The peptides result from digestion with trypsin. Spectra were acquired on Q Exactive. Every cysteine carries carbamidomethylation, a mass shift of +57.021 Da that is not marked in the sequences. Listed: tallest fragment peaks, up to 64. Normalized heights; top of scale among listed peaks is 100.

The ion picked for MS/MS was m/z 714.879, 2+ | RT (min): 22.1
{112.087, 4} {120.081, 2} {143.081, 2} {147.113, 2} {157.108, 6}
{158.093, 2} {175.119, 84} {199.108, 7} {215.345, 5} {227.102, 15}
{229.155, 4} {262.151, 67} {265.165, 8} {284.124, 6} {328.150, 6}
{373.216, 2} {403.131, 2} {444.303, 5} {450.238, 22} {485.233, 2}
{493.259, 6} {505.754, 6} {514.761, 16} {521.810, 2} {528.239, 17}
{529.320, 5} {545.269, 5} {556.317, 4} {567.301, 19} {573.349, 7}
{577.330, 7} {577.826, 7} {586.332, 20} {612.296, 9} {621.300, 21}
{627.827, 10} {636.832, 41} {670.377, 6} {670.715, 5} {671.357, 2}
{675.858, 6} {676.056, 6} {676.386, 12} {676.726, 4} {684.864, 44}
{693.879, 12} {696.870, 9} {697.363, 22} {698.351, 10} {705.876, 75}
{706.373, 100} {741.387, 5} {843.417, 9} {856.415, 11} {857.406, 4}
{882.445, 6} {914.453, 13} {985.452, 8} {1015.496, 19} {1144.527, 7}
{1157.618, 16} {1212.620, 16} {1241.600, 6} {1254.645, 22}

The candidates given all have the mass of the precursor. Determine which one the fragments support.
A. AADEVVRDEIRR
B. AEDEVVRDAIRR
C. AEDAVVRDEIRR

Answer A: AADEVVRDEIRR. Series b and y, matched ions: 11 for A, 5 for B and 9 for C.

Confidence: 0.99
Fragment assignments: 112.09: R-NH3 immonium | 143.08: b2 | 157.11: y1-H2O | 158.09: y1-NH3 | 175.12: y1 | 444.30: y3 | 521.81: y8++ | 556.32: y4-NH3 | 573.35: y4 | 577.33: y9-H2O++ | 586.33: y9++ | 627.83: b11++ | 705.88: precursor-H2O++ | 706.37: precursor-NH3++ | 741.39: b7 | 856.42: b8 | 985.45: b9 | 1254.65: b11